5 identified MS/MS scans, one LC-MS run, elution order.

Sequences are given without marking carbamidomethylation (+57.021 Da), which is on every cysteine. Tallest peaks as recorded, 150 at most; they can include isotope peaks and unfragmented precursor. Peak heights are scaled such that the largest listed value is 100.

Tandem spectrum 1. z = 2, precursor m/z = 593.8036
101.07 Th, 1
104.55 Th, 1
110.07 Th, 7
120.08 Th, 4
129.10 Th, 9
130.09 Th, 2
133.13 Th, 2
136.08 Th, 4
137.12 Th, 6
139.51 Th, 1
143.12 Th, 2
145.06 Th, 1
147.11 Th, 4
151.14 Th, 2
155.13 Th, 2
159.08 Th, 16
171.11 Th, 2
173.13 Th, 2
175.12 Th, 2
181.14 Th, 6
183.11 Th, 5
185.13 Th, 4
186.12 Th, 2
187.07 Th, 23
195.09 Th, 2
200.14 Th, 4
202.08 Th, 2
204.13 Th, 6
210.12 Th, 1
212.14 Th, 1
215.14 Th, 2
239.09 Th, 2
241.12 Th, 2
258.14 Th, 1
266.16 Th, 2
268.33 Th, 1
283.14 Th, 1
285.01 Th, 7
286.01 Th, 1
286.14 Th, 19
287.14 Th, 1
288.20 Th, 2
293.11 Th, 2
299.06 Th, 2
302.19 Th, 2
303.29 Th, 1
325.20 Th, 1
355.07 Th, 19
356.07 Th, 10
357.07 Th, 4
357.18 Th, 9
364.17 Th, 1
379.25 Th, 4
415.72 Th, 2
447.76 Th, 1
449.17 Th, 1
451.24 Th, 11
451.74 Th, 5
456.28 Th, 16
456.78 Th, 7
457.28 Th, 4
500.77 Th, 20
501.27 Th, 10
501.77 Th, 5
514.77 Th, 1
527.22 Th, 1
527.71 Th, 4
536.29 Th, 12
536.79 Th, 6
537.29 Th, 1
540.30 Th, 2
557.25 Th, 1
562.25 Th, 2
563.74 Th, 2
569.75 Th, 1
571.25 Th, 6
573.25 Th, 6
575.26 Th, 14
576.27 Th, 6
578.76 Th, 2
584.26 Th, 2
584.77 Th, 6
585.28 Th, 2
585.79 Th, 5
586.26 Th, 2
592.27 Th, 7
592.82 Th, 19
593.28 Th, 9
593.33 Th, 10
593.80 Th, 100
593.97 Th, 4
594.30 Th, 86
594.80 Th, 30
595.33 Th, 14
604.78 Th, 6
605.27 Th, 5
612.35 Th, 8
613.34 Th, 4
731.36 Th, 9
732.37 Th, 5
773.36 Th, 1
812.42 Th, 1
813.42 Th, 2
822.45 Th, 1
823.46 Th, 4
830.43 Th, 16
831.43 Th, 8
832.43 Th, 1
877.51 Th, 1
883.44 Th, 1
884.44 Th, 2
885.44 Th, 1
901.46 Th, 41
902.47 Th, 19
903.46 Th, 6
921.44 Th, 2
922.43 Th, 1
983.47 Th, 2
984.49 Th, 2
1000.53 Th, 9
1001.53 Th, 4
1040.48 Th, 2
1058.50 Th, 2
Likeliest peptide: DAVAVRPGGCGK (secure)
Identified fragments: 147.11 [y1]; 204.13 [y2]; 364.17 [y3]; 575.26 [y6]; 731.36 [y7]; 830.43 [y8]; 415.72 [y8^2]; 901.46 [y9]; 451.24 [y9^2]; 1000.53 [y10]; 500.77 [y10^2]; 536.29 [y11^2]; 187.07 [b2]; 286.14 [b3]; 357.18 [b4]; 612.35 [b6]; 983.47 [b10]; 1040.48 [b11]; 129.10 [y1-18]; 130.09 [y1-17]; 186.12 [y2-18]; 884.44 [y9-17]; 159.08 [a2]; 258.14 [a3]; 593.80 [parent^2]; 143.12 [int. AV-28]; 171.11 [int. AV]; 287.14 [b3 M+1]; 451.74 [y9^2 M+1]; 501.27 [y10^2 M+1]; 501.77 [y10^2 M+2]; 536.79 [y11^2 M+1]; 537.29 [y11^2 M+2]; 594.30 [parent^2 M+1]; 594.80 [parent^2 M+2]; 732.37 [y7 M+1]; 831.43 [y8 M+1]; 832.43 [y8 M+2]; 885.44 [y9-17 M+1]; 902.47 [y9 M+1]; 1001.53 [y10 M+1]

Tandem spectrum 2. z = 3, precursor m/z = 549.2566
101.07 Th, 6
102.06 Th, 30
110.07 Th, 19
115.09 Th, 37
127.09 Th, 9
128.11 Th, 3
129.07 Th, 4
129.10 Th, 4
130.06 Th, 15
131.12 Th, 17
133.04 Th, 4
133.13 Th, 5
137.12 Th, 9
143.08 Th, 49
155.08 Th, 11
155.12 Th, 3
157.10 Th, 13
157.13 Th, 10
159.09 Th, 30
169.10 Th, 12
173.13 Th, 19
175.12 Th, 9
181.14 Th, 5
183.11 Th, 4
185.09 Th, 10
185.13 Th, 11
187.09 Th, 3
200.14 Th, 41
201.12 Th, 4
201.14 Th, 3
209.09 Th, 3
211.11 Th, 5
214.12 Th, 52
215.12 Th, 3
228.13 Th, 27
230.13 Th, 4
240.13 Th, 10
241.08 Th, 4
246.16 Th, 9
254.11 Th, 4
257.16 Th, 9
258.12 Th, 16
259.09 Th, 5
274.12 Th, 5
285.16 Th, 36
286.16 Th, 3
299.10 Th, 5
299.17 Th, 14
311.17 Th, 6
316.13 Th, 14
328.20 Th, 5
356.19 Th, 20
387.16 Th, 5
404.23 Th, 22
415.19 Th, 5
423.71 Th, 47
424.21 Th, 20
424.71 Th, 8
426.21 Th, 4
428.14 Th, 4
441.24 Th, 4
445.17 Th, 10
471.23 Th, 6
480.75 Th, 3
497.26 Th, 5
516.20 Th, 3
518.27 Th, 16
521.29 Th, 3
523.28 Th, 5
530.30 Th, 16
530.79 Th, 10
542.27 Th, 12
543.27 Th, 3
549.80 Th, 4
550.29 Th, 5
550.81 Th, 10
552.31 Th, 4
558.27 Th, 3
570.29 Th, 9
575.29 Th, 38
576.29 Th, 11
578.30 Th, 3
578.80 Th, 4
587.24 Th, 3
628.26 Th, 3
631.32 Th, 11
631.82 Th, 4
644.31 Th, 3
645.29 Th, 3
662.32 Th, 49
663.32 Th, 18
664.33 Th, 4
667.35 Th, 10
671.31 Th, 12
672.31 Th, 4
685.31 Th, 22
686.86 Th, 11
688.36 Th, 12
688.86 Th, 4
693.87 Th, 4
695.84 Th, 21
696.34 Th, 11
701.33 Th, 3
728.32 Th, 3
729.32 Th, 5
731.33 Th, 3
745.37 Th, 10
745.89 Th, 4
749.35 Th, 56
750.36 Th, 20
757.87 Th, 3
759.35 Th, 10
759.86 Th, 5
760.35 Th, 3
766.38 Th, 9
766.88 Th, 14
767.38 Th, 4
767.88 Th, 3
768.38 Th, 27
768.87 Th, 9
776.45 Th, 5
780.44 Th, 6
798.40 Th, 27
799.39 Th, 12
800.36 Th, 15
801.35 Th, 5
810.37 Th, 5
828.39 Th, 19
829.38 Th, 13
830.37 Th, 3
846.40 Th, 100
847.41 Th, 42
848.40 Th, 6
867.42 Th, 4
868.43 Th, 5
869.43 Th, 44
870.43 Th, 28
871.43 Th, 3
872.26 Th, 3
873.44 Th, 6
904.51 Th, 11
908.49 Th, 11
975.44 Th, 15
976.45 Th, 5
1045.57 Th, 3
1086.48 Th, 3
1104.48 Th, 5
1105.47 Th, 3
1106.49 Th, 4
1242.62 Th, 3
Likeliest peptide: AAAAAWEEPSSGNGTAR (secure)
Identified fragments: 175.12 [y1]; 246.16 [y2]; 404.23 [y4]; 518.27 [y5]; 575.29 [y6]; 662.32 [y7]; 749.35 [y8]; 846.40 [y9]; 423.71 [y9^2]; 975.44 [y10]; 1104.48 [y11]; 143.08 [b2]; 214.12 [b3]; 285.16 [b4]; 356.19 [b5]; 542.27 [b6]; 671.31 [b7]; 800.36 [b8]; 558.27 [y6-17]; 644.31 [y7-18]; 645.29 [y7-17]; 731.33 [y8-18]; 828.39 [y9-18]; 829.38 [y9-17]; 415.19 [y9-17^2]; 1086.48 [y11-18]; 115.09 [a2]; 257.16 [a4]; 328.20 [a5]; 157.10 [int. PS-28]; 185.09 [int. PS]; 230.13 [int. AW-28]; 241.08 [int. EE-18]; 258.12 [int. AW]; 259.09 [int. EE]; 316.13 [int. WE]; 387.16 [int. AWE]; 445.17 [int. WEE]; 102.06 [immonium E]; 159.09 [immonium W]; 215.12 [b3 M+1]; 286.16 [b4 M+1]; 424.21 [y9^2 M+1]; 424.71 [y9^2 M+2]; 576.29 [y6 M+1]; 672.31 [b7 M+1]; 750.36 [y8 M+1]; 801.35 [b8 M+1]; 847.41 [y9 M+1]; 976.45 [y10 M+1]

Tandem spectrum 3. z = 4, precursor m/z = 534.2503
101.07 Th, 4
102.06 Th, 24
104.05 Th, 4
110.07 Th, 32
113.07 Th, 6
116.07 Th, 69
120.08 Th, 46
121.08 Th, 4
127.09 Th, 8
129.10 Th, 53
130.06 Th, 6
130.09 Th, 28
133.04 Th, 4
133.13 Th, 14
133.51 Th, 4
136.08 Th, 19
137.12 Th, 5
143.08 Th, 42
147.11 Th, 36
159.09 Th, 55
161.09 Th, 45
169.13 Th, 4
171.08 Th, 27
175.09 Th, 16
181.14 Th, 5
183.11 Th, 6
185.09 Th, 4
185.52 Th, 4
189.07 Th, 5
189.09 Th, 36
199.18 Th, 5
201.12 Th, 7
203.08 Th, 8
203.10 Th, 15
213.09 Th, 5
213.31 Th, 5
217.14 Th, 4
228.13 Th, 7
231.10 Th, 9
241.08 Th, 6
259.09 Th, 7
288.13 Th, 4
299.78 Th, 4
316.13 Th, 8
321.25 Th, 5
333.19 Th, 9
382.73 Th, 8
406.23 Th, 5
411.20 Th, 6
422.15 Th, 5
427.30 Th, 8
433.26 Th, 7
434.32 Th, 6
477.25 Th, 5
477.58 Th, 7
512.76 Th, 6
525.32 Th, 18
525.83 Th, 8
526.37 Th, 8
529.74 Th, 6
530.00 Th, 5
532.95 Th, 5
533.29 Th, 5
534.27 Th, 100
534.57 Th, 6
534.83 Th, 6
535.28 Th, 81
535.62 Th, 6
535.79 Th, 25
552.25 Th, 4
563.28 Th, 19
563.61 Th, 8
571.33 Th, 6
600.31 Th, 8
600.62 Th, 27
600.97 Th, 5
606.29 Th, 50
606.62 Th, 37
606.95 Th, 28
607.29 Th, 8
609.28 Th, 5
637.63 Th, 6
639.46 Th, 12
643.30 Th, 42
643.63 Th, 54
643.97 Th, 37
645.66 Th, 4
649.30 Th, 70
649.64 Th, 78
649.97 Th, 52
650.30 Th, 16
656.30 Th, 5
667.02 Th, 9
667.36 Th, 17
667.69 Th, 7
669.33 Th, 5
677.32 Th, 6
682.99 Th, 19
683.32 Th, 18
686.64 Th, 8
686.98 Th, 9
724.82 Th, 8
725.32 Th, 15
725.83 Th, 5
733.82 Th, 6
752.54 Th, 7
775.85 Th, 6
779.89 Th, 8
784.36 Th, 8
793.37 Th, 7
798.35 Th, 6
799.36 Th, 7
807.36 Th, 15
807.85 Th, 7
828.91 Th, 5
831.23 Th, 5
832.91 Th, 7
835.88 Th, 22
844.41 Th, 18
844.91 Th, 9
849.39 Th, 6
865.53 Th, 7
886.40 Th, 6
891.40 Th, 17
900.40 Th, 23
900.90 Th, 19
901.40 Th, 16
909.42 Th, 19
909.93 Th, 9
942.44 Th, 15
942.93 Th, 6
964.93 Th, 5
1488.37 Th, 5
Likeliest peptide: STEEEEERLEREHFWK (secure)
Identified fragments: 147.11 [y1]; 333.19 [y2]; 477.25 [y10^3]; 779.89 [y11^2]; 844.41 [y12^2]; 563.28 [y12^3]; 606.29 [y13^3]; 649.30 [y14^3]; 682.99 [y15^3]; 189.09 [b2]; 552.25 [b9^2]; 129.10 [y1-18]; 130.09 [y1-17]; 964.93 [y14-17^2]; 171.08 [b2-18]; 161.09 [a2]; 529.74 [parent-18^4]; 530.00 [parent-17^4]; 102.06 [immonium E]; 110.07 [immonium H]; 120.08 [immonium F]; 159.09 [immonium W]; 121.08 [immonium F M+1]; 477.58 [y10^3 M+1]; 563.61 [y12^3 M+1]; 606.62 [y13^3 M+1]; 606.95 [y13^3 M+2]; 607.29 [y13^3 M+3]; 649.64 [y14^3 M+1]; 649.97 [y14^3 M+2]; 650.30 [y14^3 M+3]; 683.32 [y15^3 M+1]; 844.91 [y12^2 M+1]

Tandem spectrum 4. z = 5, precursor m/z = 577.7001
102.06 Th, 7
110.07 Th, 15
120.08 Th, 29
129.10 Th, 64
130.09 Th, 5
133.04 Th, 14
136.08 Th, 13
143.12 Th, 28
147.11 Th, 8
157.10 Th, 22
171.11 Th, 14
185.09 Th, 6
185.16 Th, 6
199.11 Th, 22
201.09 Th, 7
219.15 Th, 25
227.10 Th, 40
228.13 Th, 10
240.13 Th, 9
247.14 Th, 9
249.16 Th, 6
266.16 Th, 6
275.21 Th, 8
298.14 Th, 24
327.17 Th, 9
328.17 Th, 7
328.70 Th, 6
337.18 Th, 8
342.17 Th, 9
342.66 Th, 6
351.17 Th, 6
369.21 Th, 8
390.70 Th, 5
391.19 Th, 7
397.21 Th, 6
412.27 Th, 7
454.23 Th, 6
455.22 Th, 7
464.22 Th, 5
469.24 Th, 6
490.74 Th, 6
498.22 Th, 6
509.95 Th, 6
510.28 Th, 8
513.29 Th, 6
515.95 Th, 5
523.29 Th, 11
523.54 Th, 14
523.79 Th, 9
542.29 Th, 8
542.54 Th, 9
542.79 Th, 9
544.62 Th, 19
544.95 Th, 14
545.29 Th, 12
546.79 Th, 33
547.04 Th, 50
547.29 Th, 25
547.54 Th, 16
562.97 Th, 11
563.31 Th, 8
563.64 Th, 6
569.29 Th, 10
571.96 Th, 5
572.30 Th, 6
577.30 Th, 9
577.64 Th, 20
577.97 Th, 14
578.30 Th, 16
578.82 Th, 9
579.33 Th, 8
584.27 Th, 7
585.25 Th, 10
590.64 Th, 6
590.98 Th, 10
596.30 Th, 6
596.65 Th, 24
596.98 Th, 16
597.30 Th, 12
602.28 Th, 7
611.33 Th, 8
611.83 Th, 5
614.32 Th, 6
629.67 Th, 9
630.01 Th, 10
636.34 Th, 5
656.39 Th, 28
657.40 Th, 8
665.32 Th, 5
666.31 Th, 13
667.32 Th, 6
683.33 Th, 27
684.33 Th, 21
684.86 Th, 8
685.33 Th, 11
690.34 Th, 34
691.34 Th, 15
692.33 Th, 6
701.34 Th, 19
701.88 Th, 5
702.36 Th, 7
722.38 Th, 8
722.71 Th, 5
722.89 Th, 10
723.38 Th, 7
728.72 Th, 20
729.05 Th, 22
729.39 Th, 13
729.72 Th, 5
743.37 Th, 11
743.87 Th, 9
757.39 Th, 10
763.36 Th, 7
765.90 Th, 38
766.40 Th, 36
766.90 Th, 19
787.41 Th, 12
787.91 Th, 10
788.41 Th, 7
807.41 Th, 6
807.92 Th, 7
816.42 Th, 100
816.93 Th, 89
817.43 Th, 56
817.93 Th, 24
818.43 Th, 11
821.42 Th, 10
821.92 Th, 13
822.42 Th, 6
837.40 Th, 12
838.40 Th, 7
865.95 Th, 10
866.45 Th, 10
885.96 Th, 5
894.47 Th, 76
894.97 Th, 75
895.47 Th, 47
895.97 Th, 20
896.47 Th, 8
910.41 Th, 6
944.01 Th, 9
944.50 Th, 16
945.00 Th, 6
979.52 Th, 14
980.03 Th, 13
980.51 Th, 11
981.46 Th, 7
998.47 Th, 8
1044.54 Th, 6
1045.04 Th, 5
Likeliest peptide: QKEEVSPEAVGVTSQRPVFCPFHKK (secure)
Identified fragments: 147.11 [y1]; 275.21 [y2]; 412.27 [y3]; 656.39 [y5]; 328.70 [y5^2]; 816.42 [y6]; 722.38 [y11^2]; 765.90 [y12^2]; 544.62 [y13^3]; 865.95 [y14^2]; 894.47 [y15^2]; 596.65 [y15^3]; 944.01 [y16^2]; 629.67 [y16^3]; 979.52 [y17^2]; 728.72 [y19^3]; 614.32 [b5]; 701.34 [b6]; 464.22 [b8^2]; 998.47 [b9]; 129.10 [y1-18]; 130.09 [y1-17]; 757.39 [y12-17^2]; 807.41 [y13-18^2]; 807.92 [y13-17^2]; 240.13 [b2-17]; 120.08 [b2-18^2]; 185.09 [b3-17^2]; 498.22 [b4-17]; 596.30 [b5-18]; 683.33 [b6-18]; 342.17 [b6-18^2]; 342.66 [b6-17^2]; 390.70 [b7-18^2]; 391.19 [b7-17^2]; 910.41 [b8-17]; 455.22 [b8-18^2]; 981.46 [b9-17]; 490.74 [b9-18^2]; 143.12 [int. AV-28]; 157.10 [int. VG]; 171.11 [int. AV]; 199.11 [int. PE-28]; 201.09 [int. EA]; 219.15 [int. VF-28]; 227.10 [int. PE]; 228.13 [int. AVG]; 247.14 [int. VF]; 266.16 [int. HK]; 298.14 [int. PEA]; 397.21 [int. PEAV]; 454.23 [int. PEAVG]; 510.28 [int. PFHK]; 102.06 [immonium E]; 110.07 [immonium H]; 133.04 [immonium C(cam)]; 544.95 [y13^3 M+1]; 545.29 [y13^3 M+2]; 596.98 [y15^3 M+1]; 630.01 [y16^3 M+1]; 657.40 [y5 M+1]; 684.33 [b6-18 M+1]; 685.33 [b6-18 M+2]; 722.89 [y11^2 M+1]; 729.05 [y19^3 M+1]; 729.39 [y19^3 M+2]; 729.72 [y19^3 M+3]; 766.40 [y12^2 M+1]; 766.90 [y12^2 M+2]; 817.43 [y6 M+1]; 818.43 [y6 M+2]; 866.45 [y14^2 M+1]; 894.97 [y15^2 M+1]; 895.47 [y15^2 M+2]; 895.97 [y15^2 M+3]; 944.50 [y16^2 M+1]; 945.00 [y16^2 M+2]; 980.03 [y17^2 M+1]

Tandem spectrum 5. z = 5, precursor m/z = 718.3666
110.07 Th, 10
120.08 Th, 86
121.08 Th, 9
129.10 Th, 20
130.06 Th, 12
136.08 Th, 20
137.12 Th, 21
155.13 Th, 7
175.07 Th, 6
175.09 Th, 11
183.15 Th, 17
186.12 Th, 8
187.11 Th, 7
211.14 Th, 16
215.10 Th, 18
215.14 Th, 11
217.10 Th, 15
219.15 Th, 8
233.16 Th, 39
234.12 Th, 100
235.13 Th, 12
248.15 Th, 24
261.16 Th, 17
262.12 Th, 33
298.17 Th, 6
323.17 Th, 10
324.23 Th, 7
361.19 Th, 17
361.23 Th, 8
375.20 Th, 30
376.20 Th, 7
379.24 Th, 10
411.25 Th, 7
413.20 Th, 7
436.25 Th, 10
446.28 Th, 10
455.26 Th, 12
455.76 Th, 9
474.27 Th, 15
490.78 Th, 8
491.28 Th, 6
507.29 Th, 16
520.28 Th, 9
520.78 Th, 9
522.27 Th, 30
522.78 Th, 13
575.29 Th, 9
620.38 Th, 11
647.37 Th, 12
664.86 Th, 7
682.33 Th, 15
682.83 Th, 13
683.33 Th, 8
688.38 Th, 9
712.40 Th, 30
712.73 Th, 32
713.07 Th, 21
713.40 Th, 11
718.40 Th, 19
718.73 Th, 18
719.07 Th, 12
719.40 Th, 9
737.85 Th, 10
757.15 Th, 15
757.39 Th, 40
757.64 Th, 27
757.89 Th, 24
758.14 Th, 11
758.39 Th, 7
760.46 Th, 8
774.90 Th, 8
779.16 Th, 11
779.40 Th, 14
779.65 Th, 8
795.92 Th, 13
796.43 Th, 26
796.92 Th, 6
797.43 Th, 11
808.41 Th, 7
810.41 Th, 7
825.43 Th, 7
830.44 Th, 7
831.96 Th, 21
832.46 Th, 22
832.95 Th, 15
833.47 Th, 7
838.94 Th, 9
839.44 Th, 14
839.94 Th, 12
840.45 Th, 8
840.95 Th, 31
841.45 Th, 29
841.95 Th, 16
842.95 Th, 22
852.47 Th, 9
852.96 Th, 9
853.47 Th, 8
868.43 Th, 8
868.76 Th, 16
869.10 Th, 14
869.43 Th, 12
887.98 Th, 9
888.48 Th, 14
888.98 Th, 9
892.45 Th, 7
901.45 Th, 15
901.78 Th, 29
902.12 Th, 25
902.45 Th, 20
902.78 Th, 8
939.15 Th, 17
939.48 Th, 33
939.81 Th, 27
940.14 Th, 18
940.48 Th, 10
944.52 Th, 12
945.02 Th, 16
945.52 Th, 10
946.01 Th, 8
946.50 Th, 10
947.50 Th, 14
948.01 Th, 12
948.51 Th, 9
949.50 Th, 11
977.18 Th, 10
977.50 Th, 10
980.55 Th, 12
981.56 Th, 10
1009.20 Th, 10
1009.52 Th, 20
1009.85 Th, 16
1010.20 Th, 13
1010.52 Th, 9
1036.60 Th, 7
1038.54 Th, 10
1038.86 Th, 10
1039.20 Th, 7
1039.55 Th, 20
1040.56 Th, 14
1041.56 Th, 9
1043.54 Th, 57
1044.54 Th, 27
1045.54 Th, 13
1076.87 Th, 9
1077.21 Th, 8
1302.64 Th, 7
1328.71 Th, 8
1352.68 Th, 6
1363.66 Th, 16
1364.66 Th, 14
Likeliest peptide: NFVDSPIIVDITKDTFYKQPMFYHLGHFSK (probable)
Identified fragments: 575.29 [y5]; 688.38 [y6]; 825.43 [y7]; 1363.66 [y11]; 682.33 [y11^2]; 810.41 [y13^2]; 868.43 [y21^3]; 901.45 [y22^3]; 939.15 [y23^3]; 1009.20 [y25^3]; 262.12 [b2]; 361.19 [b3]; 779.40 [b14^2]; 129.10 [y1-18]; 808.41 [y7-17]; 737.85 [y12-17^2]; 234.12 [a2]; 298.17 [int. SPI]; 324.23 [int. PII]; 413.20 [int. DSPI]; 110.07 [immonium H]; 120.08 [immonium F]; 136.08 [immonium Y]; 121.08 [immonium F M+1]; 235.13 [a2 M+1]; 682.83 [y11^2 M+1]; 683.33 [y11^2 M+2]; 868.76 [y21^3 M+1]; 869.10 [y21^3 M+2]; 869.43 [y21^3 M+3]; 901.78 [y22^3 M+1]; 902.12 [y22^3 M+2]; 902.45 [y22^3 M+3]; 939.48 [y23^3 M+1]; 939.81 [y23^3 M+2]; 940.14 [y23^3 M+3]; 1009.52 [y25^3 M+1]; 1009.85 [y25^3 M+2]; 1010.20 [y25^3 M+3]; 1364.66 [y11 M+1]

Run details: organism=Homo sapiens. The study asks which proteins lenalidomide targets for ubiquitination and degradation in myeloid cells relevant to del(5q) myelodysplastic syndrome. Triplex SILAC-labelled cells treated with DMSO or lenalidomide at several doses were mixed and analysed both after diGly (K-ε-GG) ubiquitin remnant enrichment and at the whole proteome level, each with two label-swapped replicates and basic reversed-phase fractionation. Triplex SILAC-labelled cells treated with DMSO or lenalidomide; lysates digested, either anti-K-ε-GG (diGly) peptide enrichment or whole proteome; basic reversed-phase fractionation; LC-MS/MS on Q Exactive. Sample conditions: extract: whole proteome; method: triplex SILAC (light/medium/heavy), basic reversed-phase fractionation, Q Exactive; silac mix: light lenalidomide 1 uM, medium lenalidomide 10 uM, heavy DMSO; fraction: 10. The protease used was trypsin. Fragment ions were generated by HCD.